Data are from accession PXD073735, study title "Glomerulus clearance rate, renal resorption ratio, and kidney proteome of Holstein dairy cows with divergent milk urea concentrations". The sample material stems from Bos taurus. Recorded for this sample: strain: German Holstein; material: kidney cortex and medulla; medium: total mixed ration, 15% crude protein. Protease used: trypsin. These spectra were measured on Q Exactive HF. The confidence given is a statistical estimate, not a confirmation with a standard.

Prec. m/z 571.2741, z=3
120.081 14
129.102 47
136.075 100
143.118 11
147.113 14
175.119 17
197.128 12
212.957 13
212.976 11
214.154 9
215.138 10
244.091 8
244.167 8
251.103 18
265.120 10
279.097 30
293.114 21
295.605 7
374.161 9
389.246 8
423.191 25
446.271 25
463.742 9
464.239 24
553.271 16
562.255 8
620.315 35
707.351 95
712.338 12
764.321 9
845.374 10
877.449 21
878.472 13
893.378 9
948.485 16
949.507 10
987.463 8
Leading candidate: QAYGQSEAGISC[Propionamide]GTLR 0.90
PTMs: propionamide on C12
Monoisotopic mass: 1710.7995 Da
Explained intensity: 49%
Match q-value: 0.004
From protein: medium-chain acyl-CoA ligase (ACSM1, F1MPP7)
Position in protein: 365-380
Neutral mass: 1710.800 Da
Peptide ends: one end was not made by the enzyme
Interpreted peaks: y_1 at 175.119, y_3 at 389.246, y_4 at 446.271, y_5 at 620.315, y_6 at 707.351, y_8 at 877.449, y_9 at 948.485, b_7 at 764.321, b_10-H2O at 987.463, int. TL-H2O at 197.128, int. TL at 215.138, imm. Y at 136.075